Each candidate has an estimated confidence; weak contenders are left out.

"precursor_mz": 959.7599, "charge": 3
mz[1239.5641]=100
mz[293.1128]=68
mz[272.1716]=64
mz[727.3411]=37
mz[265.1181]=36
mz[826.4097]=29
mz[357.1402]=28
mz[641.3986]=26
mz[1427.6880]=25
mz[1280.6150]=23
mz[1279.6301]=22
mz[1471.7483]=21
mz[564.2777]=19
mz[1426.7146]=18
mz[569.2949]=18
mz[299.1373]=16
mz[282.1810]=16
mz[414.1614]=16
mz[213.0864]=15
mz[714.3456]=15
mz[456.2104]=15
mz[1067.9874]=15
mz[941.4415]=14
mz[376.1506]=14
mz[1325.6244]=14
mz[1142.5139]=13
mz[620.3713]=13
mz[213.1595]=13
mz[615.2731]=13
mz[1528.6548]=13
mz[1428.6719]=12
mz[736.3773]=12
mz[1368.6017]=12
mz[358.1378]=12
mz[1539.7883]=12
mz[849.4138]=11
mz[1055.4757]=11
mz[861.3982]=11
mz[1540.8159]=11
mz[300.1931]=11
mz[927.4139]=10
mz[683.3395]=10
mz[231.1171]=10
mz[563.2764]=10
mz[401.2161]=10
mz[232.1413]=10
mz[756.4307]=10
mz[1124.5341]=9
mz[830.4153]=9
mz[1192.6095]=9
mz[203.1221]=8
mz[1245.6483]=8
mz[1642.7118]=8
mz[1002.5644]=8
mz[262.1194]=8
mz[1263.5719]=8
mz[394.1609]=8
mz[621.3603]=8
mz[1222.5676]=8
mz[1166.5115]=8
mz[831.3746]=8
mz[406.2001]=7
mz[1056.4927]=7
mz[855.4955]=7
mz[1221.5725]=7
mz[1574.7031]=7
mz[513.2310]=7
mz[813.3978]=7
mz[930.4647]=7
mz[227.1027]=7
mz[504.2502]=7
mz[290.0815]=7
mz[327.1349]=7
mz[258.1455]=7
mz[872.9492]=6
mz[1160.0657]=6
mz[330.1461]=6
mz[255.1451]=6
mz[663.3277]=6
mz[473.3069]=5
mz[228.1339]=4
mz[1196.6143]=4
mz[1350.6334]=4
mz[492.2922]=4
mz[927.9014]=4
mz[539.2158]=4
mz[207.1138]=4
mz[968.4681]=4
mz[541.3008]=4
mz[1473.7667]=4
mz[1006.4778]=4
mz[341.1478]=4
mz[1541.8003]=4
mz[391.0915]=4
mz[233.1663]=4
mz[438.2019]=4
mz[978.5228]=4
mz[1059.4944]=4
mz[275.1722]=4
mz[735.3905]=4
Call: YEIPSGDVLNFNC(+57.02)EPSNDVYYEPR
Assignment confidence: very strong
Theoretical neutral mass: 2876.2599 Da
Matched intensity: 44%
Bonds covered: 14 of 23
Observed mass: 2876.258 Da
Order not fixed by the main ion series: Y1-E2, P4-V8, L9-N12, P23-R24
Labelled peaks: y_2 at 272.1716; y_3 at 401.2161; y_4 at 564.2777; y_5 at 727.3411; y_6 at 826.4097; y_7 at 941.4415; y_8 at 1055.4757; y_9 at 1142.5139; y_10 at 1239.5641; y_11 at 1368.6017; y_12 at 1528.6548; b_2 at 293.1128; b_3 at 406.2001; b_8 at 861.3982; y_2-NH3 at 255.1451; a_2 at 265.1181; int(PSN) at 299.1373; int(PSGD) at 357.1402; int(PSND) at 414.1614; int(PSGDV) at 456.2104; int(PSNDV) at 513.2310; int(PSGDVL) at 569.2949

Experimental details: Organism: Dreissena polymorpha. The protein sample was treated with trypsin for digestion. The spectra were recorded on Q Exactive HF.